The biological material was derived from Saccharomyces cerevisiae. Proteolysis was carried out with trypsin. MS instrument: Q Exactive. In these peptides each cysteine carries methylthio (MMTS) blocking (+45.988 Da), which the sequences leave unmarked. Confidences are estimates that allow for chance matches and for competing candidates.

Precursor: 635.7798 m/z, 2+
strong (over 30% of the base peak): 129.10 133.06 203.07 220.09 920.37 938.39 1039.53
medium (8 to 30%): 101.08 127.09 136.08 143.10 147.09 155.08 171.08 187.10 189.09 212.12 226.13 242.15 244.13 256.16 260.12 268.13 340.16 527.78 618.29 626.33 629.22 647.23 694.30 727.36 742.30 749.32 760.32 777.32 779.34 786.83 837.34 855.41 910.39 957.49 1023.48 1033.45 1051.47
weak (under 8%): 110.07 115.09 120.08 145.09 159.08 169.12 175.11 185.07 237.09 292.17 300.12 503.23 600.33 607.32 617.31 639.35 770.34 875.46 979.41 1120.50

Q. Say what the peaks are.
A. 133.06 [y1] | 136.08 [immonium Y] | 203.07 [y2-NH3] | 220.09 [y2] | 292.17 [b2] | 340.16 [PNQ internal] | 647.23 [PNQCGT internal] | 837.34 [b7] | 910.39 [a8] | 920.37 [b8-H2O] | 938.39 [b8] | 979.41 [y9] | 1023.48 [a9] | 1033.45 [b9-H2O] | 1051.47 [b9] | 1120.50 [b10-H2O]

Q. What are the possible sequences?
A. KYPNQCGTISN - firm, 99%

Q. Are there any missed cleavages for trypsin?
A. The missed-cleavage count is 1, with no cut after K1.

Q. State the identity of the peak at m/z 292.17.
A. Peak m/z 292.17 -> b2: the first 2 residues (KY), charge 1+.

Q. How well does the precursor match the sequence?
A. Calculated m/z: 635.7814; error: -2.5 ppm.